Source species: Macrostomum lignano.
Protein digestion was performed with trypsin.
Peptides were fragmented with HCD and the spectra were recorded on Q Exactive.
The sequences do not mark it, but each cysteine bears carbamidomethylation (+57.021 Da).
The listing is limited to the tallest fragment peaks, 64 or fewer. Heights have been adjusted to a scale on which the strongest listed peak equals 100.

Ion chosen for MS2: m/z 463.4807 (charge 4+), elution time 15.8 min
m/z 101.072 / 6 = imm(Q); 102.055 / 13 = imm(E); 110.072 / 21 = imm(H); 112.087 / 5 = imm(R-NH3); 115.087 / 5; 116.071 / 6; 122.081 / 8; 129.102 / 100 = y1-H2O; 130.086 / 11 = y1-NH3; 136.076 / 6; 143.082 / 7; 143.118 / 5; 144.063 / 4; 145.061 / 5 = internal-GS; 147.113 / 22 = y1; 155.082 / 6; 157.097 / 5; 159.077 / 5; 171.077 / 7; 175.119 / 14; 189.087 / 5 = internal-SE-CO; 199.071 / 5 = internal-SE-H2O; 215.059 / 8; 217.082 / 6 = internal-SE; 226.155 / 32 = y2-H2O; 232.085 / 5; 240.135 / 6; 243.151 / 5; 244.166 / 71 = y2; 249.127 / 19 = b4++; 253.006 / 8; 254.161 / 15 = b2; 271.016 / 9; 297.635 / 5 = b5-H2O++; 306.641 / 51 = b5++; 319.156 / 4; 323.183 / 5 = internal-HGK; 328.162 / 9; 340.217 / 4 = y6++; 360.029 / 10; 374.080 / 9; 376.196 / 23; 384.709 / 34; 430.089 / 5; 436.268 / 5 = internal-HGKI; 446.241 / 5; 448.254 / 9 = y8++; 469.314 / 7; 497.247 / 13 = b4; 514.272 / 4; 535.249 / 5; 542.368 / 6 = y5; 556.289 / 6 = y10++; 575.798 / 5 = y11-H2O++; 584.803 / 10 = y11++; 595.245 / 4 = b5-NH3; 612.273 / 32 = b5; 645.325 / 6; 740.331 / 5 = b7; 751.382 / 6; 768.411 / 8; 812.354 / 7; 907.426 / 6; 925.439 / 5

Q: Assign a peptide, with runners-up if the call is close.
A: PRQDDAGSESEHGKIPK (confident, 99%)

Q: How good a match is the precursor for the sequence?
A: Calculation gives m/z 463.4802, hence an error of +1.0 ppm.

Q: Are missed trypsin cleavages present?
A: The chain stayed uncut after R2 and K14, which makes 2.

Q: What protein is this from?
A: Outer dynein arm-docking complex subunit 4 (BOX15_Mlig006729g1, A0A267FH50), residues 2 to 18 (shared; other genes: 3).

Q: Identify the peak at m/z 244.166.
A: That peak, m/z 244.166, is y2: the last 2 residues (PK), charge 1+.